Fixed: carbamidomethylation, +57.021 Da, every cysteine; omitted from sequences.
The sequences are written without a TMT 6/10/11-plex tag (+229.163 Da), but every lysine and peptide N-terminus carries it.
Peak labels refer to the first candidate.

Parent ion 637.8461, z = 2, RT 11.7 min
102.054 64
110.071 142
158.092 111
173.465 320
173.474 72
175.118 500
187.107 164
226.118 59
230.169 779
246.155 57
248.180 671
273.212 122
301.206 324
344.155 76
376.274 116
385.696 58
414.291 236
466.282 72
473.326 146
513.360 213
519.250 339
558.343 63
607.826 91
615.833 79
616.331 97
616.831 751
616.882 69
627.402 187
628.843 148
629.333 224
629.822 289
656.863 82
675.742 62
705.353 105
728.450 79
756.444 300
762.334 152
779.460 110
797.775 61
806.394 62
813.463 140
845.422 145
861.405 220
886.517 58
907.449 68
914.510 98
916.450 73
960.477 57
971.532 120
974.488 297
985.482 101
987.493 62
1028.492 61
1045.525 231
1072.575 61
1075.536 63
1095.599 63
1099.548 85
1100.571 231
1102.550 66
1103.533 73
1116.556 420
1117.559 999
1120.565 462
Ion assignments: 175.118 y1 +R; 519.250 y5; 762.334 y7 +NE; 861.405 y8 +V; 974.488 y9 +L; 301.206 b1 +A; 414.291 b2 +L; 513.360 b3 +V; 627.402 b4 +N; 756.444 b5 +E; 813.463 b6 +G; 914.510 b7 +T; 971.532 b8 +G; 1100.571 b9 +E; 158.092 y1-17; 344.155 y3-17; 273.212 a1; 728.450 a5; 886.517 a7; 1072.575 a9; 628.843 precursor-18(2+); 629.333 precursor-17(2+); 102.054 immonium E; 230.169 intact tag
Best hit: ALVNEGTGER
Match confidence: 99%
Could also be: n/a
PTMs: only the fixed ones
Precursor mass error: -4.1 ppm
Share of listed intensity explained: 43%
Backbone bonds with an ion: 9 of 9
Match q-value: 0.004
Protein match: 6-phosphogluconolactonase (CTHT_0025400, G0S5Y8)
Stretches of unproven order: none

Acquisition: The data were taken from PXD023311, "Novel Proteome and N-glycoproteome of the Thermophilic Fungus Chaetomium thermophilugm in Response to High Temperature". Taxon: Thermochaetoides thermophila. Enzyme used for proteolysis: trypsin. Peptides were fragmented with HCD and the spectra were recorded on Q Exactive Plus.